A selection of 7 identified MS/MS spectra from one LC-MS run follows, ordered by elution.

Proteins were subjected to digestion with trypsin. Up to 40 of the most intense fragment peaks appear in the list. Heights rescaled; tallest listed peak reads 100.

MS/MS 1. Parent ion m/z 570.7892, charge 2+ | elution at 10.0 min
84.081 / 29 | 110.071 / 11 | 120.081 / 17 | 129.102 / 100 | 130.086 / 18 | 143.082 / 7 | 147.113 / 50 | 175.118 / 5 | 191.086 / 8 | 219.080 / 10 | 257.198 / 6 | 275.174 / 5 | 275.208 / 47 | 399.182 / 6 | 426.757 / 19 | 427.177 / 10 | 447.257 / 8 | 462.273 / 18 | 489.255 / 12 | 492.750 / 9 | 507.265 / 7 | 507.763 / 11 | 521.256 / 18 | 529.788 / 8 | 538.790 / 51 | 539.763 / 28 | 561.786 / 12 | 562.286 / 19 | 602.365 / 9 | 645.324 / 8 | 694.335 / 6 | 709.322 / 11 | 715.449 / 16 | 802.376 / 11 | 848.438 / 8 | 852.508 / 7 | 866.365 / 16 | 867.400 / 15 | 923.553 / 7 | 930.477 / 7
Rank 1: VGFKM(+15.99)DGDKK (prob. 0.99)
Modified residues: oxidation on M5
Formula: C49H81N13O16S
Peak labels: 129.10 (a2), 538.79 (parent-CH4SO(2+)), 147.11 (y1), 275.21 (y2), 84.08 (Imm-K-NH3), 562.29 (y5), 521.26 (y9(2+)), 130.09 (y1-NH3), 120.08 (Imm-F), 866.37 (b8), 561.79 (parent-H2O(2+)), 489.26 (y9-CH4SO(2+)), 709.32 (y6), 802.38 (b8-CH4SO), 492.75 (y8(2+)), 447.26 (y4), 645.32 (y6-CH4SO), 694.34 (b6), 257.20 (y2-H2O)

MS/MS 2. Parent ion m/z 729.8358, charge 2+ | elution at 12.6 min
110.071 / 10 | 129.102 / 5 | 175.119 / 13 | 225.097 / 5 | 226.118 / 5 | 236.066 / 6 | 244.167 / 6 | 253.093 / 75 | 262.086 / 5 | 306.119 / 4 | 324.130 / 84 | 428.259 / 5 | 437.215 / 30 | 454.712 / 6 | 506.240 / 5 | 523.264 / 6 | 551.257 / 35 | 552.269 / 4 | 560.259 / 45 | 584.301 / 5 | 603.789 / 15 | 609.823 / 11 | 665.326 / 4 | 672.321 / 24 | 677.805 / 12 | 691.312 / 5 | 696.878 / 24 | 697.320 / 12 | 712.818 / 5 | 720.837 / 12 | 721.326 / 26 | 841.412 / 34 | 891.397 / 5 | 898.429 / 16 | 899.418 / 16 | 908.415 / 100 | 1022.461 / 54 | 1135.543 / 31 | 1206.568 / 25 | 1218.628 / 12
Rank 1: DHALNPNHPC(+57.02)QR (prob. 0.99)
Modified residues: carbamidomethylation on C10
Formula: C59H91N23O19S
Peak labels: 908.42 (y7), 324.13 (b3), 253.09 (b2), 1022.46 (y8), 560.26 (y4), 551.26 (b5), 1135.54 (y9), 437.22 (b4), 721.33 (parent-NH3(2+)), 672.32 (y11(2+)), 899.42 (b8), 603.79 (y10(2+)), 175.12 (y1), 697.32 (y5), 720.84 (parent-H2O(2+)), 110.07 (Imm-H), 454.71 (y7(2+)), 523.26 (a5), 891.40 (y7-NH3), 225.10 (a2), 306.12 (b3-H2O)

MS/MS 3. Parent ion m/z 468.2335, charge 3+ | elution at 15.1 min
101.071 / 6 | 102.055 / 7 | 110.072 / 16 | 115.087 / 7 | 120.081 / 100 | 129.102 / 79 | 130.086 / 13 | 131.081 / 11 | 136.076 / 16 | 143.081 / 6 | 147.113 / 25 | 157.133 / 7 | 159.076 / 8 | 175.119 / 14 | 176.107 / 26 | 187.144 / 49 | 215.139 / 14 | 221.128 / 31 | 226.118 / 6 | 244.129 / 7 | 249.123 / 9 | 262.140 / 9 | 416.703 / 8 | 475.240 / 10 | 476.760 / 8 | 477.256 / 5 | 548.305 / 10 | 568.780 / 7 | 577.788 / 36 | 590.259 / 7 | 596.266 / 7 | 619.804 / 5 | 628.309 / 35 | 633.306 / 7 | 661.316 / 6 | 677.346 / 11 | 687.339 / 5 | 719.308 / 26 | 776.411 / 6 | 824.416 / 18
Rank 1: FTSDKFESAKDK (prob. 0.99)
Modified residues: none
Formula: C62H95N15O22
Peak labels: 120.08 (Imm-F), 129.10 (y1-H2O), 577.79 (y10(2+)), 628.31 (y11(2+)), 221.13 (a2), 147.11 (y1), 824.42 (y7), 130.09 (y1-NH3), 677.35 (y6), 131.08 (SA-CO internal), 548.31 (y5), 249.12 (b2), 262.14 (y2), 476.76 (y8(2+)), 159.08 (SA internal), 568.78 (y10-H2O(2+)), 244.13 (y2-H2O), 102.06 (Imm-E), 619.80 (y11-NH3(2+))

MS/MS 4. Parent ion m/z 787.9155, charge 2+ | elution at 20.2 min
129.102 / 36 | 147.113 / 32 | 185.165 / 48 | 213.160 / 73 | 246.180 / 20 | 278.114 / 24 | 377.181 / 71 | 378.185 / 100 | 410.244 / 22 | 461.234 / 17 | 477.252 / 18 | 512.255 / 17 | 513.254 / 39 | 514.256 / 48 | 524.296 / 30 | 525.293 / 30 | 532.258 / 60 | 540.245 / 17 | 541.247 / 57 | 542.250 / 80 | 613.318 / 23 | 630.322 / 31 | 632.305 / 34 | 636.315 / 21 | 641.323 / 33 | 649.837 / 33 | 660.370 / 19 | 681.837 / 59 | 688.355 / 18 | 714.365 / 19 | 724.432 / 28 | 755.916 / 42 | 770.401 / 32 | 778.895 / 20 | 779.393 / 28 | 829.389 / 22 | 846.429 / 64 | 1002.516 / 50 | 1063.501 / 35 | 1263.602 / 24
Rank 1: IVVNM(+15.99)GVGEAKENAK (prob. 0.99)
Modified residues: oxidation on M5
Formula: C66H115N19O23S
Peak labels: 213.16 (b2), 846.43 (y8), 681.84 (y13(2+)), 1002.52 (y10), 185.17 (a2), 755.92 (parent-CH4SO(2+)), 129.10 (y1-H2O), 632.31 (y12(2+)), 649.84 (y13-CH4SO(2+)), 147.11 (y1), 630.32 (b6), 779.39 (parent-NH3(2+)), 1263.60 (y12), 613.32 (b12-H2O(2+)), 660.37 (y6), 461.23 (y4)

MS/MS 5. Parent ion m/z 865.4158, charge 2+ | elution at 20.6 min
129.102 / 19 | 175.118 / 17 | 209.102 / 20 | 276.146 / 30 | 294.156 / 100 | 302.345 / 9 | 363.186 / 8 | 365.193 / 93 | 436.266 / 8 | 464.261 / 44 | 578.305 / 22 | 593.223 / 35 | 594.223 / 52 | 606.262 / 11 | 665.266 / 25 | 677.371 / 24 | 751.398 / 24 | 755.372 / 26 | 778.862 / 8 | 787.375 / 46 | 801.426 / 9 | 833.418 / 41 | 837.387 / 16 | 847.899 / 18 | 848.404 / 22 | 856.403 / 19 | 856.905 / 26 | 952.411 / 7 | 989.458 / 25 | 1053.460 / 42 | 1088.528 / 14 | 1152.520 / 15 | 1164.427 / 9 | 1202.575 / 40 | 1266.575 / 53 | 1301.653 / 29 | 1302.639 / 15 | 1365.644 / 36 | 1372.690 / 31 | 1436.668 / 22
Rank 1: GVHAVNVTDNQSSVM(+15.99)R (prob. 0.99)
Modified residues: oxidation on M15
Formula: C69H116N24O26S
Peak labels: 294.16 (b3), 365.19 (b4), 1266.58 (y11), 787.38 (y14(2+)), 464.26 (b5), 1053.46 (y9), 833.42 (parent-CH4SO(2+)), 1202.58 (y11-CH4SO), 1365.64 (y12), 276.15 (b3-H2O), 856.91 (parent-NH3(2+)), 755.37 (y14-CH4SO(2+)), 989.46 (y9-CH4SO), 677.37 (b7), 578.31 (b6), 1436.67 (y13), 209.10 (HA internal), 856.40 (parent-H2O(2+)), 129.10 (a2), 175.12 (y1), 837.39 (y7), 1152.52 (y10), 1088.53 (y10-CH4SO), 778.86 (y14-NH3(2+)), 436.27 (a5), 952.41 (y8)

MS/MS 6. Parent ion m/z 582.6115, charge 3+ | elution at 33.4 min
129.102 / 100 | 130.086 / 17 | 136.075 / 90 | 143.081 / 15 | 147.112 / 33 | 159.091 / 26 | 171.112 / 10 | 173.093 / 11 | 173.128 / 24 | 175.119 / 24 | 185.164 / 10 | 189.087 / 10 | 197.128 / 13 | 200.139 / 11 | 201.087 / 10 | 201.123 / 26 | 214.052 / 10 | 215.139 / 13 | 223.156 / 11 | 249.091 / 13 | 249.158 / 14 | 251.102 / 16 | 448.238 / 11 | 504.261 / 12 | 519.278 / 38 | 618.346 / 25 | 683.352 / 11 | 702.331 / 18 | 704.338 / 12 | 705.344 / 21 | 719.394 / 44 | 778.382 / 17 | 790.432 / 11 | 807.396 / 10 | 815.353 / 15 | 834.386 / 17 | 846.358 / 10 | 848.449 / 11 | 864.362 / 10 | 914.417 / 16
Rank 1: AKEDGFDTYTVAEATK (prob. 0.90)
Modified residues: none
Formula: C76H116N18O29
Peak labels: 129.10 (y1-H2O), 136.08 (Imm-Y), 719.39 (y7), 519.28 (y5), 147.11 (y1), 618.35 (y6), 130.09 (y1-NH3), 200.14 (b2), 448.24 (y4), 864.36 (b8), 846.36 (b8-H2O)

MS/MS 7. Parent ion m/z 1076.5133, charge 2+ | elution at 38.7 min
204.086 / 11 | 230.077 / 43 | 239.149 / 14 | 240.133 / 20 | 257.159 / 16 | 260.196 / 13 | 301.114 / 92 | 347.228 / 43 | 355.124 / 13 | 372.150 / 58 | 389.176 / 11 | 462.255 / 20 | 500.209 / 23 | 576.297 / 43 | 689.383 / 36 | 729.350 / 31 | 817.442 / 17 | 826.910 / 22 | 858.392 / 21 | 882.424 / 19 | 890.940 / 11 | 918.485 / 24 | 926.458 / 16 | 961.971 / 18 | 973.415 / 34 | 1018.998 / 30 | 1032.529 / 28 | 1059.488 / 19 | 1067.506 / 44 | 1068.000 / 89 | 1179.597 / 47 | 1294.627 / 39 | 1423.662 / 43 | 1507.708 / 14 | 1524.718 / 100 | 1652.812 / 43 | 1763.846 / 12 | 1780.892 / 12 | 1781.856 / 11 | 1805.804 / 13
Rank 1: DNAAQKTEDFNTQLNDSLK (prob. 0.99)
Modified residues: none
Formula: C89H142N26O36
Peak labels: 1524.72 (y13), 301.11 (b3), 1068.00 (parent-NH3(2+)), 372.15 (b4), 1179.60 (y10), 1067.51 (parent-H2O(2+)), 347.23 (y3), 1652.81 (y14), 230.08 (b2), 1423.66 (y12), 576.30 (y5), 1294.63 (y11), 689.38 (y6), 973.42 (b9), 729.35 (b7), 1019.00 (y18(2+)), 1032.53 (y9), 918.49 (y8), 500.21 (b5), 826.91 (y14(2+)), 858.39 (b8), 462.26 (y4), 882.42 (y15-NH3(2+)), 961.97 (y17(2+)), 817.44 (y7), 926.46 (y16(2+)), 257.16 (QK internal), 260.20 (y2), 355.12 (b4-NH3), 1805.80 (b16), 1763.85 (y15-NH3), 890.94 (y15(2+))